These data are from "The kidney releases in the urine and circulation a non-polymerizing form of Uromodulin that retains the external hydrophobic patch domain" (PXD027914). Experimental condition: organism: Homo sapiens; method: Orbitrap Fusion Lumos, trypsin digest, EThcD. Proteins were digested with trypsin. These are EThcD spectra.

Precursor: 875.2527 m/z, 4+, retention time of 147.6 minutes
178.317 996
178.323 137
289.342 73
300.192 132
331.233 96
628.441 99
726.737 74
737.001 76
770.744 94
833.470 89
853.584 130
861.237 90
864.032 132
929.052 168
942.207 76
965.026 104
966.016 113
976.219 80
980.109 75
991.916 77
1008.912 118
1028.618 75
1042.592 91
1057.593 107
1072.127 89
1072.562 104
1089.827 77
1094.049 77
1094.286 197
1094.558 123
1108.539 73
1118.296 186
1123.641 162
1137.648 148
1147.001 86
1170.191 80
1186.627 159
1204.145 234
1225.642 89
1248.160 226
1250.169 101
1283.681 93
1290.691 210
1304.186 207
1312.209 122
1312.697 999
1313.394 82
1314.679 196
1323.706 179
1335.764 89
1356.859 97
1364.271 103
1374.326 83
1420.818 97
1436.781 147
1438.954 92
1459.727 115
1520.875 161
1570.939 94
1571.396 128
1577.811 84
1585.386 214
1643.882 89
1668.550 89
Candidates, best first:
1. LVTAIIKPFKLDDVRESLSEIGVQGITVTEVK, 90%
Molecular formula: C158H269N39O49
Backbone bonds with an ion: 12 of 31
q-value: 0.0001
Observed mass: 3496.982 Da
Residues the ladder does not order: L1-T3, A4-I6, K7-P8, K10-D12, D13-V14, S17-L18, E20-G22, V23-V31
Fragment ions: z10 1057.593 | z16 1643.882 | z18^2+ 965.026 | z23^2+ 1250.169 | z24^2+ 1323.706 | c3 331.233 | c6 628.441 | c8 853.584 | c12 1356.859 | c14 1570.939 | c15^2+ 864.032 | c18^2+ 1028.618 | c19^2+ 1072.127 | c31^3+ 1123.641